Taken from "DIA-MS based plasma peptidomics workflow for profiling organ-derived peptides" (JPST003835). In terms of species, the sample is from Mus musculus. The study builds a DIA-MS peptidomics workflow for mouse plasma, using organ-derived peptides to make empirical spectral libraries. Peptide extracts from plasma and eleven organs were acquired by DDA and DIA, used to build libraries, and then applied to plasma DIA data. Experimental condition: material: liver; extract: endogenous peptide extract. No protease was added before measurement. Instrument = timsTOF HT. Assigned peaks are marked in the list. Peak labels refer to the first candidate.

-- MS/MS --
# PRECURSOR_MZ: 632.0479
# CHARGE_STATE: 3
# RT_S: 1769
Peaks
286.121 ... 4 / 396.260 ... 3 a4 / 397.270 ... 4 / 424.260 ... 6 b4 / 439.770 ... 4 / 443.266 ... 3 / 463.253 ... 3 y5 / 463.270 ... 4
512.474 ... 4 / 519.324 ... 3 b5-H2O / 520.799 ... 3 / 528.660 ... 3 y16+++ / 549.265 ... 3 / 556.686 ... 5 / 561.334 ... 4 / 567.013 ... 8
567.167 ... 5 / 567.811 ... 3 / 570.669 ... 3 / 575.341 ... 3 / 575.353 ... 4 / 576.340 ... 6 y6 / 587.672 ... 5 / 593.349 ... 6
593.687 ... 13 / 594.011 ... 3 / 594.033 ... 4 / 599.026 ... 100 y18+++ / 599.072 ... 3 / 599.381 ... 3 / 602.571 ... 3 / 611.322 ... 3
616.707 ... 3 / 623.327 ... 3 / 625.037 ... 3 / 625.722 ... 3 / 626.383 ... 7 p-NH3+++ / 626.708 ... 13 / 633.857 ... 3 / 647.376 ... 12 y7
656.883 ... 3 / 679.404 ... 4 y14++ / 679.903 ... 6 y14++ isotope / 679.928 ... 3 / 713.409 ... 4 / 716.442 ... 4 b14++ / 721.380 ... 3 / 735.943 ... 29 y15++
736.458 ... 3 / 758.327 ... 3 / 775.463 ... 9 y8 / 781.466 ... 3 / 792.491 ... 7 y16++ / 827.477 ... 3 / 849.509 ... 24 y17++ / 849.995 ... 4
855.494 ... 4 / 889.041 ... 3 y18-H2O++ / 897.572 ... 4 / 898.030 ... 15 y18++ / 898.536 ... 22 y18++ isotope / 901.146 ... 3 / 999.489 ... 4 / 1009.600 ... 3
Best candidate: VPNILARAGNLKAITAGSK (confidence 99%)
Modified residues: none | Molecular formula: C83H148N26O24 | Cleavages seen: 9 of 18 | Protein: Endonuclease G, mitochondrial (Endog, O08600) | Location: 276-294 | Taxon: Mus musculus | Stretches of unproven order: A6-L11, T15-K19